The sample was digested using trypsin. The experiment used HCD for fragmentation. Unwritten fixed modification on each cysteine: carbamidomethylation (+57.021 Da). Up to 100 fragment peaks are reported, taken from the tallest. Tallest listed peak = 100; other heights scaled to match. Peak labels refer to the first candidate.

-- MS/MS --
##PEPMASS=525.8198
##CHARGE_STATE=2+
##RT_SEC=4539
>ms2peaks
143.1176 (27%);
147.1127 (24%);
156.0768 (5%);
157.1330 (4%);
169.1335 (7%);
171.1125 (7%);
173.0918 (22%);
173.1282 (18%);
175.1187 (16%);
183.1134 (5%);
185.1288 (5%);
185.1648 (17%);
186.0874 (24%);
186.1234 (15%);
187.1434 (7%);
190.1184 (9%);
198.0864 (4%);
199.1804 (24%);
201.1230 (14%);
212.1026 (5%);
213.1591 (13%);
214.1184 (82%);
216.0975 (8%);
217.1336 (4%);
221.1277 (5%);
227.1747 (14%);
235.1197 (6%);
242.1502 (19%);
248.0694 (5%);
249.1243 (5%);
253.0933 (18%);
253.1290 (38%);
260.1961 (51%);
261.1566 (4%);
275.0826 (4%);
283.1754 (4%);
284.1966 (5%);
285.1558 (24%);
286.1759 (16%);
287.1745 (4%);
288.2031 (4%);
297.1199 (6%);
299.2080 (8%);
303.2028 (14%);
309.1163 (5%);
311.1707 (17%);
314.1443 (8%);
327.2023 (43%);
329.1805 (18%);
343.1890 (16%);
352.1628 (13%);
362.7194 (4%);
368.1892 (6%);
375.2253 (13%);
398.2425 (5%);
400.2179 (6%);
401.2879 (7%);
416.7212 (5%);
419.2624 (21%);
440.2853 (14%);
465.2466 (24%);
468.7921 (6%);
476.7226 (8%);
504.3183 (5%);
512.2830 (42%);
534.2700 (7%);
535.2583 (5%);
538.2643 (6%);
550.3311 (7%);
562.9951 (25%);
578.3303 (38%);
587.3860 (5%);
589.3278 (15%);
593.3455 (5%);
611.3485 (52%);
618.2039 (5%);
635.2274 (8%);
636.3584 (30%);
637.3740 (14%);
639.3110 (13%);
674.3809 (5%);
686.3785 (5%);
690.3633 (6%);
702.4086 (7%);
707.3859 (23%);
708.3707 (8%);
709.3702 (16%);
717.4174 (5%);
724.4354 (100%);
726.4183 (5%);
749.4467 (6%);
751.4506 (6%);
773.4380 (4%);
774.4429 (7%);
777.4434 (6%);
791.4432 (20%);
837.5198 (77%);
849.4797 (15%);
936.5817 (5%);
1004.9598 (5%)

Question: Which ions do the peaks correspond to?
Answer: y6+ = 724.4354; b2+ = 214.1184; y7+ = 837.5198; y5+ = 611.3485; y2+ = 260.1961; b3+ = 327.2023; y4+ = 512.2830; internal LVHD = 465.2466; y1+ = 147.1127; y7++ = 419.2624; b7+ = 791.4432; a2+ = 186.1234; b4+ = 440.2853; y3+ = 375.2253; internal VHD = 352.1628; a3+ = 299.2080; y8++ = 468.7921; y8+ = 936.5817; y5-H2O+ = 593.3455; y6++ = 362.7194; b7-H2O+ = 773.4380

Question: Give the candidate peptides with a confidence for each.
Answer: (carb)-AVILVHDIK
Reliability: 99%

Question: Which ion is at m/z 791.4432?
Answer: The signal at m/z 791.4432 corresponds to b7+, namely the first 7 residues (AVILVHD), charge 1+.

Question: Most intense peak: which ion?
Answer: The ion y6+ accounts for m/z 724.4354: the last 6 residues (LVHDIK), charge 1+.

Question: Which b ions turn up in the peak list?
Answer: b2, b3, b4 and b7.